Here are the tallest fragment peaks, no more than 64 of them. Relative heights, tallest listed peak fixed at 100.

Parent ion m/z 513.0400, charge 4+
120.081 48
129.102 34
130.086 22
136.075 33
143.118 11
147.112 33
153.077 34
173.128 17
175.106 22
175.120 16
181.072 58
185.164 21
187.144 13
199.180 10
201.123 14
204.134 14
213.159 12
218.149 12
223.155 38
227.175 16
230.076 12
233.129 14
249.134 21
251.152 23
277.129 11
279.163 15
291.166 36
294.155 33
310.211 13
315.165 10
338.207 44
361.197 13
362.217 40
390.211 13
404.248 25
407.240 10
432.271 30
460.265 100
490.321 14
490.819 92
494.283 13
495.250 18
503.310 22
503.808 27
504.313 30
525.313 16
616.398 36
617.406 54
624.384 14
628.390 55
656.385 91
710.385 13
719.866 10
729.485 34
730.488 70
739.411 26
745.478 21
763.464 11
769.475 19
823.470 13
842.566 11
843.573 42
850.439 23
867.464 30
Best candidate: RFGVPVIADGGIQN(+0.98)VGHIAK
Est. probability: 80%
Not ruled out: RFGVPVIADGGIQNVGHIAK selected as M+1 (5%)
Protein: Inosine-5'-monophosphate dehydrogenase 2 (IMPDH2, P12268)
Neutral mass: 2048.131 Da
Annotation, assuming the first:
mz,ion
120.08,imm F
129.10,y1-H2O
130.09,y1-NH3
147.11,y1
201.12,y2-NH3
218.15,y2
230.08,internal-DGG
279.16,b5 2+
294.16,internal-VGH
310.21,internal-PVI
361.20,b3
407.24,internal-VGHI
432.27,a4
460.27,b4
525.31,y5
624.38,y6
628.39,a6
656.39,b6
739.41,y7
769.48,b7
850.44,y8-NH3
867.46,y8

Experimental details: Origin (species): Homo sapiens. Conditions of this sample: run type: fraction series; strain: HEK293; material: cells; dose: 1 mg peptide; fraction: 06. Peptides were produced with trypsin as the protease. Fragmentation method: HCD.